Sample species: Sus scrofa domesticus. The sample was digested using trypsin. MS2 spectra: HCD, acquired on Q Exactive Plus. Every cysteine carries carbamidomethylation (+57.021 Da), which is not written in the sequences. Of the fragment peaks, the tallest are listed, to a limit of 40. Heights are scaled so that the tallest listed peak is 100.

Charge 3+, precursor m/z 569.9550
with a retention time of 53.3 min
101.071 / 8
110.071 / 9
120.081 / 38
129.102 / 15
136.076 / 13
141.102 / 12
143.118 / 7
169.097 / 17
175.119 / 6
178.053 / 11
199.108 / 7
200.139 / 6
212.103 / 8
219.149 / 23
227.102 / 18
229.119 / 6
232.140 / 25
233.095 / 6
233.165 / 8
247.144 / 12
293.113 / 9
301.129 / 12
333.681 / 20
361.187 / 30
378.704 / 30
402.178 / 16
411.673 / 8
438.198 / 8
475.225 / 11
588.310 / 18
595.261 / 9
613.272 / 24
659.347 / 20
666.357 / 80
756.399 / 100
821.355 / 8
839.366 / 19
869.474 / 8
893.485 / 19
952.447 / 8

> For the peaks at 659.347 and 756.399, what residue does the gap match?
Difference 97.052, in line with proline (P) (residue mass 97.053).

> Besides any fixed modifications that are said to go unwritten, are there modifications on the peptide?
No.

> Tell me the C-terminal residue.
That is arginine (R).

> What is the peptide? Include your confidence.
{"YHTPNPEIPALQDGR": "confident"}

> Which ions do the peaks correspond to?
175.119: y1
232.140: y2
475.225: y4
588.310: y5
659.347: y6
756.399: y7
378.704: y7^2
301.129: b2
402.178: b3
613.272: b5
839.366: b7
952.447: b8
595.261: b5-H2O
821.355: b7-H2O
411.673: b7-NH3^2
141.102: internal PA-CO
169.097: internal PA
199.108: internal TP
212.103: internal PN
227.102: internal PE
438.198: internal PNPE
101.071: Imm-Q
110.071: Imm-H
136.076: Imm-Y

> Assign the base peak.
m/z 756.399 represents y7, namely the last 7 residues (PALQDGR), charge 1+.

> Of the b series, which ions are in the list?
b2, b3, b5, b7 and b8.

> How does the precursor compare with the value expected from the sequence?
The m/z calculates to 569.9532, so the error is +3.2 ppm.